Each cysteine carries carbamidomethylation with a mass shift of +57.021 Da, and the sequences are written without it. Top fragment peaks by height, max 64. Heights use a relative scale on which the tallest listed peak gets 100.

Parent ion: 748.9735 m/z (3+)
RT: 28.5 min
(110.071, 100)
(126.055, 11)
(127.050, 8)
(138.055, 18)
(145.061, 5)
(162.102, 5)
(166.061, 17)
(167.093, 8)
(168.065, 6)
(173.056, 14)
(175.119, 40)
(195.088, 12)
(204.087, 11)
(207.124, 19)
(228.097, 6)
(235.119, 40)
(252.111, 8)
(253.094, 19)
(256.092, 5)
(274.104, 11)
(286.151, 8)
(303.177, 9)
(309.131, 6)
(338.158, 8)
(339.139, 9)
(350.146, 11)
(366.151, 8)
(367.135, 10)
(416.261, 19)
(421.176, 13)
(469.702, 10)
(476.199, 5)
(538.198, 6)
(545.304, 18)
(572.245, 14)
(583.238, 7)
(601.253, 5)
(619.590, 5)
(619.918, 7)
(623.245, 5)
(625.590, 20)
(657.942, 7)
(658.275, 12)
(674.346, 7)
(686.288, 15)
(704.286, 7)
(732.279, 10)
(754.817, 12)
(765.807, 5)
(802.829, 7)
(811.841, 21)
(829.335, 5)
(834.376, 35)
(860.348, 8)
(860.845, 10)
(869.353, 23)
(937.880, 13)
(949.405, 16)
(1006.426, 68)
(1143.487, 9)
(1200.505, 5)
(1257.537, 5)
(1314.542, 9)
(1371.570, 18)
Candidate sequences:
1) GDTPHDGGHGGGGHGDCEELQR - 99%
Modifications: only the fixed ones
Monoisotopic mass: 2243.8999 Da
Precursor error: -0.5 ppm
Explained intensity: 76%
Cleavages seen: 19 of 21
Source protein: Electrogenic sodium bicarbonate cotransporter 1 (Slc4a4, O88343)
Organism: Mus musculus
Observed mass: 2243.899 Da
Termini: one end was not made by the enzyme
Residues the ladder does not order: G1-D2
Peak assignments: imm. H at 110.071, a2 at 145.061, internal GH-CO at 167.093, b2 at 173.056, y1 at 175.119, internal GH at 195.088, internal PH-CO at 207.124, internal PH at 235.119, internal GGH at 252.111, internal HD at 253.094, b3-H2O at 256.092, b3 at 274.104, y2-NH3 at 286.151, y2 at 303.177, internal GGHG at 309.131, internal PHD at 350.146, internal HDGG at 367.135, y3 at 416.261, y4 at 545.304, y9²⁺ at 572.245, b6 at 623.245, y19³⁺ at 657.942, y19³⁺ 13C at 658.275, y5 at 674.346, y13²⁺ at 686.288, y14²⁺ at 754.817, y16-H2O²⁺ at 802.829, y16²⁺ at 811.841, y6 at 834.376, y17-H2O²⁺ at 860.348, y17-NH3²⁺ at 860.845, y17²⁺ at 869.353, y18²⁺ at 937.880, y7 at 949.405, y8 at 1006.426, y9 at 1143.487, y10 at 1200.505, y11 at 1257.537, y12 at 1314.542, y13 at 1371.570

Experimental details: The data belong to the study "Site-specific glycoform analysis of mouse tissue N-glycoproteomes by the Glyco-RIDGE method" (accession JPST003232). The sample derives from Mus musculus. Cleavage enzyme: trypsin. The mass spectrometer used for acquisition was LTQ Orbitrap Velos.